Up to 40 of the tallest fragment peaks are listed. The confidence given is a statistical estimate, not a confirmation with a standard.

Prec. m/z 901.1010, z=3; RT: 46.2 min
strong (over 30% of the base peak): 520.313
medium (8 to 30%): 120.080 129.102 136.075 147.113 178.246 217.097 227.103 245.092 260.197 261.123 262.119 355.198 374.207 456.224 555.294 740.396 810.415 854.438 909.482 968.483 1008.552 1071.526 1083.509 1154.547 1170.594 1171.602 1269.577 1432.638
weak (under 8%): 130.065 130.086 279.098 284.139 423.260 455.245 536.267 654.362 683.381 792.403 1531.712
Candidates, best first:
  FNPEKPWTAVVYDADNNGYPYLK, probability 99%
Elemental formula: C127H177N29O37 | Calculated mass: 2700.2860 Da | Explained intensity: 83% | Neutral mass: 2700.281 Da
Assignments: 120.08 [imm(F)], 129.10 [y1-H2O], 130.09 [y1-NH3], 136.08 [imm(Y)], 147.11 [y1], 227.10 [int. PE], 245.09 [b2-NH3], 260.20 [y2], 261.12 [int. YP], 262.12 [b2], 279.10 [int. YD], 284.14 [int. PW], 355.20 [int. PEK], 374.21 [int. PYL], 423.26 [y3], 456.22 [int. PWTA], 520.31 [y4], 536.27 [b9++], 555.29 [int. PWTAV], 654.36 [int. PWTAVV], 683.38 [y5], 740.40 [y6], 854.44 [y7], 968.48 [y8], 1071.53 [b9], 1083.51 [y9], 1154.55 [y10], 1170.59 [b10], 1171.60 [b10 13C], 1269.58 [y11], 1432.64 [y12], 1531.71 [y13]

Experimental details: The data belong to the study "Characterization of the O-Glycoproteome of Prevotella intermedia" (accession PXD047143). The sample was prepared from Prevotella intermedia ATCC 25611 = DSM 20706. The sample: strain: ATCC 25611. The proteins had been digested by trypsin. These spectra were measured on Orbitrap Fusion Lumos.